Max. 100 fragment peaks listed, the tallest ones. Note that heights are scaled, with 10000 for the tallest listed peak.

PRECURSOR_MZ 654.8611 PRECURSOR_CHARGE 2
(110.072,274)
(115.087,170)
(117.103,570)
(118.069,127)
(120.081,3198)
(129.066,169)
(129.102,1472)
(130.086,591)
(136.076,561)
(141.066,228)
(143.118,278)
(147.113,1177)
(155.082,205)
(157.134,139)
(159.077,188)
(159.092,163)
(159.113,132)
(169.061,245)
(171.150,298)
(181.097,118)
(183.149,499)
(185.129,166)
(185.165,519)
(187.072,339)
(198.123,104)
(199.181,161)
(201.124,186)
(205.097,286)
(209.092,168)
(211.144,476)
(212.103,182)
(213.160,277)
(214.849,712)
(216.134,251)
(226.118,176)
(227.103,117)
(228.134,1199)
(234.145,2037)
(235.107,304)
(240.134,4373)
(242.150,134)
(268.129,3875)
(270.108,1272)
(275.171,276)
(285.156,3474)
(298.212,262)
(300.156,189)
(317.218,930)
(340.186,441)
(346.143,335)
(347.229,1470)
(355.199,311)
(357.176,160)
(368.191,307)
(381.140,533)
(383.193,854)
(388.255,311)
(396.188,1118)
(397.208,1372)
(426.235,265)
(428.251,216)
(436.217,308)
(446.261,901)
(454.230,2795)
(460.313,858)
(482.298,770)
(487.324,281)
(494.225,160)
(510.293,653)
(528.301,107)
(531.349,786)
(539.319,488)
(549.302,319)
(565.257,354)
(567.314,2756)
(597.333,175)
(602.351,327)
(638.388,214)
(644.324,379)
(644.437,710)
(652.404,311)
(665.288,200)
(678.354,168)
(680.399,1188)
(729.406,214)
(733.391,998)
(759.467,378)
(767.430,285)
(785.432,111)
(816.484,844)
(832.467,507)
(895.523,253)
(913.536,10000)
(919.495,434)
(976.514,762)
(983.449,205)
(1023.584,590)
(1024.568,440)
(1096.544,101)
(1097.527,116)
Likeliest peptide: (pyro)-QGVQPGDLAIISK
Confidence: 99%
Mods: cyclisation to pyroglutamate on the N-terminus
Chemical formula: C58H97N15O19
Monoisotopic mass: 1307.7085 Da
Mass error: -0.7 ppm
Matched intensity: 64%
Protein: monodehydroascorbate reductase (NADH) (LOC100825974, I1IT00)
Protein positions: 28-40
Neutral mass: 1307.708 Da
Fragment annotation: 147.113 [y1] | 234.145 [y2] | 347.229 [y3] | 460.313 [y4] | 531.349 [y5] | 644.437 [y6] | 759.467 [y7] | 816.484 [y8] | 913.536 [y9] | 169.061 [b2] | 268.129 [b3] | 396.188 [b4] | 665.288 [b7] | 129.102 [y1-H2O] | 130.086 [y1-NH3] | 216.134 [y2-H2O] | 895.523 [y9-H2O] | 1023.584 [y10-H2O] | 1024.568 [y10-NH3] | 141.066 [a2] | 240.134 [a3] | 368.191 [a4] | 155.082 [int(PG)] | 157.134 [int(LA-CO)] | 185.129 [int(LA)] | 198.123 [int(QP-CO)] | 201.124 [int(IS)] | 226.118 [int(QP)] | 228.134 [int(VQ)] | 270.108 [int(PGD)] | 285.156 [int(GVQ)] | 298.212 [int(LAI)] | 300.156 [int(DLA)] | 357.176 [int(GDLA)] | 383.193 [int(PGDL)] | 454.230 [int(PGDLA)] | 567.314 [int(PGDLAI)]

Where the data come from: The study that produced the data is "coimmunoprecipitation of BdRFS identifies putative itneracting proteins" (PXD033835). The sample was sourced from Brachypodium distachyon. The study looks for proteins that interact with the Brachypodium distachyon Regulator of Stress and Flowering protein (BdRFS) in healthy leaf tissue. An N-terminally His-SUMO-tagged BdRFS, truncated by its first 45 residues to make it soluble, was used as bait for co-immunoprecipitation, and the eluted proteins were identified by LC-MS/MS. Recorded for this sample: material: leaf; health: healthy; extract: co-immunoprecipitation eluate, in-gel trypsin digest. Protease: trypsin. Instrument = Q Exactive HF. The software merged each recognised isotope cluster into one peak at charge 1.